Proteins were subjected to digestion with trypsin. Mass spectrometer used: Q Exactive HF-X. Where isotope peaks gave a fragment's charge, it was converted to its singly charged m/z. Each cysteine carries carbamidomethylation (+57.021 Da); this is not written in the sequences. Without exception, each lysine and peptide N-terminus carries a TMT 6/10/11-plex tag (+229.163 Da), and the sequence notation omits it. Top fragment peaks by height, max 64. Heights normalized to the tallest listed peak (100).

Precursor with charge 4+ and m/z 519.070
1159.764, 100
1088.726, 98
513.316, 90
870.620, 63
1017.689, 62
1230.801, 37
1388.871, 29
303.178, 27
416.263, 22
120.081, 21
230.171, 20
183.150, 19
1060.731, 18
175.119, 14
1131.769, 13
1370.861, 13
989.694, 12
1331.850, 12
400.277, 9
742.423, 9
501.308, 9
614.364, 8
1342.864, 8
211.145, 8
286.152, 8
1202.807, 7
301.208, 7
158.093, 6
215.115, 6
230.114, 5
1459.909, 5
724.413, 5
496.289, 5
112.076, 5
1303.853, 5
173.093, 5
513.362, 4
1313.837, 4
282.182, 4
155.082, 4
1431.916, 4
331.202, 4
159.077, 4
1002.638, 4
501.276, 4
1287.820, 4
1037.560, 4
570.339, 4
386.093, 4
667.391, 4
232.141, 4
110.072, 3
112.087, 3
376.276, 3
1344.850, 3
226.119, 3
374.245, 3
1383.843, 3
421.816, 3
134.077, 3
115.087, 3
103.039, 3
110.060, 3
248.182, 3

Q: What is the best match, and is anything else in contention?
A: AVLKFAAATGATPIAGR
Assignment confidence: 99%
Could also be: nothing close

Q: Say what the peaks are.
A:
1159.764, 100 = b7
1088.726, 98 = b6
513.316, 90 = y5
870.620, 63 = b4
1017.689, 62 = b5
1230.801, 37 = b8
1388.871, 29 = b10
303.178, 27 = y3
416.263, 22 = y4
120.081, 21 = Imm-F
230.171, 20 = tag ion
183.150, 19 = int PI-28
1060.731, 18 = a6
175.119, 14 = y1
1131.769, 13 = a7
1370.861, 13 = b10-18
989.694, 12 = a5
1331.850, 12 = b9
400.277, 9 = b2
742.423, 9 = y8
501.308, 9 = unassigned
614.364, 8 = y6
1342.864, 8 = unassigned
211.145, 8 = int PI
286.152, 8 = y3-17
1202.807, 7 = a8
301.208, 7 = b1
158.093, 6 = y1-17
215.115, 6 = y2-17
230.114, 5 = int ATG
1459.909, 5 = b11
724.413, 5 = y8-18
496.289, 5 = y5-17
112.076, 5 = unassigned
1303.853, 5 = a9
173.093, 5 = int AT
513.362, 4 = b3
1313.837, 4 = b9-18
282.182, 4 = int PIA
155.082, 4 = int AT-18
1431.916, 4 = a11
331.202, 4 = unassigned
159.077, 4 = int TG
1002.638, 4 = unassigned
501.276, 4 = unassigned
1287.820, 4 = unassigned
1037.560, 4 = unassigned
570.339, 4 = unassigned
386.093, 4 = unassigned
667.391, 4 = y7-18
232.141, 4 = y2
110.072, 3 = unassigned
112.087, 3 = Imm-R-17
376.276, 3 = unassigned
1344.850, 3 = unassigned
226.119, 3 = unassigned
374.245, 3 = unassigned
1383.843, 3 = unassigned
421.816, 3 = unassigned
134.077, 3 = unassigned
115.087, 3 = unassigned
103.039, 3 = unassigned
110.060, 3 = unassigned
248.182, 3 = unassigned